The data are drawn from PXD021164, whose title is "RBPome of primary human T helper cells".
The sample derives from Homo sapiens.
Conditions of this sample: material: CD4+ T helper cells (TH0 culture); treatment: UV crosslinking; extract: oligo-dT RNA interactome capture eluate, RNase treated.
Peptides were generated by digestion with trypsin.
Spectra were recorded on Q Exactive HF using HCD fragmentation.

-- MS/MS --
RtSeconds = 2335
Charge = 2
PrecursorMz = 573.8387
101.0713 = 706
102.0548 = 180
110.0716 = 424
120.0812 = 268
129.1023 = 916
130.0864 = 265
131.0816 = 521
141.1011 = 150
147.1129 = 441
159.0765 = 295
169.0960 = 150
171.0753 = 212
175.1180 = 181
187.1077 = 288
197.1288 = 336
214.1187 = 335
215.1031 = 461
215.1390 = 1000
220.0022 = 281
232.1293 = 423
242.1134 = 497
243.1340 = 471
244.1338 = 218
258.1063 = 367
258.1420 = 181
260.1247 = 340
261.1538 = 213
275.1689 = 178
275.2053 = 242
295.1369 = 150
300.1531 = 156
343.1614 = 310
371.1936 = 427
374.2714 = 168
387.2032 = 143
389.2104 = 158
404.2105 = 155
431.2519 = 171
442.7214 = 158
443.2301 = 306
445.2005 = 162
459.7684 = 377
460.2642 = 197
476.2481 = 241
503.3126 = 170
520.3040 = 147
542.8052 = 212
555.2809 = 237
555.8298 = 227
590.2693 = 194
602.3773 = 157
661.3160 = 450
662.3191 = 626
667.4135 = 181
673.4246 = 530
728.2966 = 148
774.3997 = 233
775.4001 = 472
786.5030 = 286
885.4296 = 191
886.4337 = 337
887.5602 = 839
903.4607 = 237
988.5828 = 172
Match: (+57.02)-TTTIAVEVKK - likely, 80%
Precursor neutral mass: 1145.663 Da
Annotation: 129.1023 (y1-H2O), 887.5602 (y8), 673.4246 (y6), 131.0816 (a1), 242.1134 (b2-H2O), 147.1129 (y1), 232.1293 (a2), 260.1247 (b2), 343.1614 (b3-H2O), 159.0765 (b1), 786.5030 (y7), 130.0864 (y1-NH3), 275.2053 (y2), 102.0548 (immonium E), 503.3126 (y4), 374.2714 (y3), 602.3773 (y5), 300.1531 (internal AVE)